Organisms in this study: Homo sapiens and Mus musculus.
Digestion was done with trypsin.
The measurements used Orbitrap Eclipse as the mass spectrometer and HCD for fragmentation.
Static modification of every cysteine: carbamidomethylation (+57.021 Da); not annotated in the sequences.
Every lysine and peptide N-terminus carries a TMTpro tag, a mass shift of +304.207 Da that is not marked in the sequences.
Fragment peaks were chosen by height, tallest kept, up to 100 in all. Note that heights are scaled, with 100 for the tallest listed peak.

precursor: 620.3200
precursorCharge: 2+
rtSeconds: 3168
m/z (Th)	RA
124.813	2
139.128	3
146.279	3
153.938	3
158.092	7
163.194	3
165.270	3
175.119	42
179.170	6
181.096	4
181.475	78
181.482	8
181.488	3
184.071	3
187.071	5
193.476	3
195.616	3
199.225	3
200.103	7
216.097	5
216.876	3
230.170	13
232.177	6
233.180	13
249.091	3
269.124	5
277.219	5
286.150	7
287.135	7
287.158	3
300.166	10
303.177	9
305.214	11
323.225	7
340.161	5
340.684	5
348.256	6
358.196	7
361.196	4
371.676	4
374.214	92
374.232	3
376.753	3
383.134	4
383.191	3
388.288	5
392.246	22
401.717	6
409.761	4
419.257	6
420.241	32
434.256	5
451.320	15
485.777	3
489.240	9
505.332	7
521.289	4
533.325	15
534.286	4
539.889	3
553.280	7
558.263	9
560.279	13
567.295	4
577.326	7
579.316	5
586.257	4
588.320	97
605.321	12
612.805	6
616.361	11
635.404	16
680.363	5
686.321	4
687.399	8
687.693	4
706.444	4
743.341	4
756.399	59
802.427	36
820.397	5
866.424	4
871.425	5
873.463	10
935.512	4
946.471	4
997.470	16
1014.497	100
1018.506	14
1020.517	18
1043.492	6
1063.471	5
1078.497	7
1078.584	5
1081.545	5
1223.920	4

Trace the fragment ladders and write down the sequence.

The uncharged mass of the precursor at m/z 620.3200 (2+) is 1238.625 Da.

The y series is read from the C-terminus and starts from water plus a proton (19.018):
y1 175.119: +156.101 = R
y2 303.177: +128.058 = Q
y3 374.214: +71.037 = A
y4 489.240: +115.026 = D
y5 560.279: +71.039 = A
y7 820.397: +260.118 = maybe L/I + M(+15.99), or P + Y; order not shown
MH+ exceeds the last y ion by 419.24, corresponding to D with the terminal +304.21

b ladder, read from the N-terminal end, beginning with a proton (1.007):
b1 420.241: +419.234 = D with the terminal +304.21
b2 533.325: +113.084 = L/I
b3 680.363: +147.038 = M(+15.99)
b(n) 866.424: +186.061 = maybe W, or A + D, or E + G; order not shown
What is left from the last b ion to MH+ less water: 355.20 = residues left unassigned

The peptide in the match is DLM[+15.9949]ADAQR, at 1238.625 Da by calculation. The steps do not tell L from I, so the letters chosen there are not shown by the ladders.

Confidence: secure
What each peak is: {"158.092": "y1-NH3", "175.119": "y1", "286.150": "y2-NH3", "303.177": "y2", "305.214": "tag ion", "374.214": "y3", "392.246": "a1", "420.241": "b1", "489.240": "y4", "505.332": "a2", "533.325": "b2", "560.279": "y5", "588.320": "parent-CH4SO(2+)", "616.361": "b3-CH4SO", "680.363": "b3", "687.399": "b4-CH4SO", "756.399": "y7-CH4SO", "802.427": "b5-CH4SO", "820.397": "y7", "866.424": "b5", "873.463": "b6-CH4SO"}